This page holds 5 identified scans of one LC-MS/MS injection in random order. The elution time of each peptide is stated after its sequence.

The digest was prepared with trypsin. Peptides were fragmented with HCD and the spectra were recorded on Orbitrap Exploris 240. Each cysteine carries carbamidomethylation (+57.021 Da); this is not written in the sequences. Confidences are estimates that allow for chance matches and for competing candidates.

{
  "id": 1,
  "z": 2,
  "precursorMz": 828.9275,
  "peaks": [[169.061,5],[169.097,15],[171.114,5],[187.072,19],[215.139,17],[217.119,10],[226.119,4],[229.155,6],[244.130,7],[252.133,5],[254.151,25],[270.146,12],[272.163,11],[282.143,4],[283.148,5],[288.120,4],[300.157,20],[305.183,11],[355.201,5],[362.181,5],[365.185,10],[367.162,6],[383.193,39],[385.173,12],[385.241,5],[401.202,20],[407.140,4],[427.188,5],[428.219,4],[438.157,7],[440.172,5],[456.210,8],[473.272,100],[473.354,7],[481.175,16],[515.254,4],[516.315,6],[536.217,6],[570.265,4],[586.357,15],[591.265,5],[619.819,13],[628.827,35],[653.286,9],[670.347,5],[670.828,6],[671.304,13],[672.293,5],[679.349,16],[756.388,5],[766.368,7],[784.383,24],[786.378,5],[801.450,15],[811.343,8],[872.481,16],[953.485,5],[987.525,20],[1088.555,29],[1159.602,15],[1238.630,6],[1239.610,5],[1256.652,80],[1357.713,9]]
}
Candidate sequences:
  EGITPATDASQIPASAK, confident
Assignments: 169.061 -> b2-H2O; 169.097 -> int. PA; 171.114 -> int. GI; 187.072 -> b2; 215.139 -> int. IT; 252.133 -> int. TPA-H2O; 270.146 -> int. TPA; 272.163 -> a3; 282.143 -> b3-H2O; 288.120 -> int. ATD; 300.157 -> b3; 305.183 -> y3; 383.193 -> b4-H2O; 385.173 -> int. PATD; 401.202 -> b4; 456.210 -> int. PATDA; 473.272 -> y5; 586.357 -> y6; 619.819 -> y13-H2O^2; 628.827 -> y13^2; 670.347 -> b7; 670.828 -> y14-NH3^2; 679.349 -> y14^2; 801.450 -> y8; 872.481 -> y9; 987.525 -> y10; 1088.555 -> y11; 1159.602 -> y12; 1238.630 -> y13-H2O; 1239.610 -> y13-NH3; 1256.652 -> y13; 1357.713 -> y14
tR = 20.1 min

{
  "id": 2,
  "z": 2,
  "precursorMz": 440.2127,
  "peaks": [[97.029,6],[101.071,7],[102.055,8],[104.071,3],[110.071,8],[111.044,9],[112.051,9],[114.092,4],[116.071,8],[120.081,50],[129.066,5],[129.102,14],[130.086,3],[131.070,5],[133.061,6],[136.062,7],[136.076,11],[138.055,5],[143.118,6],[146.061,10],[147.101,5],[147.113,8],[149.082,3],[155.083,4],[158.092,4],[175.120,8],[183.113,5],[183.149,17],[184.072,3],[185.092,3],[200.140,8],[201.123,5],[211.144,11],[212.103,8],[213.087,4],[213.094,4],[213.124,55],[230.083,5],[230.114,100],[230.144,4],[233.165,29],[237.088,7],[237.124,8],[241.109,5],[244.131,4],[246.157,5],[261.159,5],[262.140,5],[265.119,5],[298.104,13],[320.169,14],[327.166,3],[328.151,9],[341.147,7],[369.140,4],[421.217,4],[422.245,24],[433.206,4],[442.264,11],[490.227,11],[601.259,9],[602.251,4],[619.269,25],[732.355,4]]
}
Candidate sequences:
  FIEGGNDK, confident
Assignments: 102.055 -> immonium E; 120.081 -> immonium F; 129.102 -> y1-H2O; 130.086 -> y1-NH3; 147.113 -> y1; 233.165 -> a2; 244.131 -> y2-H2O; 261.159 -> b2; 262.140 -> y2; 433.206 -> y4; 490.227 -> y5; 601.259 -> b6-NH3; 602.251 -> y6-NH3; 619.269 -> y6; 732.355 -> y7
tR = 10.2 min

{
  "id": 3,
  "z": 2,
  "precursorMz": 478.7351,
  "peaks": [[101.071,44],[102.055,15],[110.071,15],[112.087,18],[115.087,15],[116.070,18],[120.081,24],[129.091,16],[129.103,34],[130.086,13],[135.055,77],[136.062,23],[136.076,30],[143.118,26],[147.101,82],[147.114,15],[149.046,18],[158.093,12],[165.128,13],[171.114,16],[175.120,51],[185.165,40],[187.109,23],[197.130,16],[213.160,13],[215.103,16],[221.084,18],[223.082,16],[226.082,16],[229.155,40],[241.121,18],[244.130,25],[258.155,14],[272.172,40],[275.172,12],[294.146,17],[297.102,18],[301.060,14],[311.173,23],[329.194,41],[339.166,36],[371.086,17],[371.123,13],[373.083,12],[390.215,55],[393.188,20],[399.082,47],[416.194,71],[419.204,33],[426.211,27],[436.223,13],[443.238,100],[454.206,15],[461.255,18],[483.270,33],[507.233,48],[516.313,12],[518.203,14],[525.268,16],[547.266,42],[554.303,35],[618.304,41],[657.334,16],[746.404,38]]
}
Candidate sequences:
  (pyro)-QNLAQM(ox)PR, confident
Assignments: 101.071 -> immonium Q; 112.087 -> immonium R-NH3; 158.093 -> y1-NH3; 175.120 -> y1; 226.082 -> b2; 272.172 -> y2; 311.173 -> a3; 339.166 -> b3; 419.204 -> y3; 483.270 -> y4-CH4SO; 547.266 -> y4; 554.303 -> y5-CH4SO; 618.304 -> y5
tR = 15.4 min

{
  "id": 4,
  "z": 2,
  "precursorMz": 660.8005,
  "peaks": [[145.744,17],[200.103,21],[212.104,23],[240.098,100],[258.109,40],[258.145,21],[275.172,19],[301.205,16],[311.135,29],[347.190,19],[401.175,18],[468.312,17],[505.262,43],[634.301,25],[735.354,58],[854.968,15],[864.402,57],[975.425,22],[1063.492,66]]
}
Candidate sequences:
  EQAQETETEQK, confident
Assignments: 200.103 -> int. QA; 240.098 -> b2-H2O; 258.109 -> b2; 258.145 -> y2-NH3; 275.172 -> y2; 311.135 -> b3-H2O; 505.262 -> y4; 634.301 -> y5; 735.354 -> y6; 864.402 -> y7; 975.425 -> y8-NH3; 1063.492 -> y9
tR = 6.4 min

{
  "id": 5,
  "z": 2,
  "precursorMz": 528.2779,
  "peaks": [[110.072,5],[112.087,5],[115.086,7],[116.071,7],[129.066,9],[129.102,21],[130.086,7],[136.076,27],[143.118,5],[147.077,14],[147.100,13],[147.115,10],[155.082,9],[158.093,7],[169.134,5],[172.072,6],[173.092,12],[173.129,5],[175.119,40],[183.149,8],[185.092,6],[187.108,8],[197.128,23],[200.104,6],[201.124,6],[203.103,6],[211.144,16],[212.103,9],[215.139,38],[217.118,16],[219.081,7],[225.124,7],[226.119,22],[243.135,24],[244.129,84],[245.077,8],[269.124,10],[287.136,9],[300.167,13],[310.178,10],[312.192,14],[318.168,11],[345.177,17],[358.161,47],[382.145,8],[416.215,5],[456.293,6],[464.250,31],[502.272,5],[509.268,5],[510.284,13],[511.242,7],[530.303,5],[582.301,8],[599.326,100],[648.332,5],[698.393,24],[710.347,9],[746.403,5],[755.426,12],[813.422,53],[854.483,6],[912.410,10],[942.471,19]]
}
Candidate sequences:
  IEDVPQAQR, confident
Assignments: 112.087 -> immonium R-NH3; 158.093 -> y1-NH3; 175.119 -> y1; 215.139 -> a2; 225.124 -> b2-H2O; 243.135 -> b2; 300.167 -> y5^2; 358.161 -> b3; 502.272 -> y4; 582.301 -> y5-NH3; 599.326 -> y5; 698.393 -> y6; 813.422 -> y7; 942.471 -> y8
tR = 13.0 min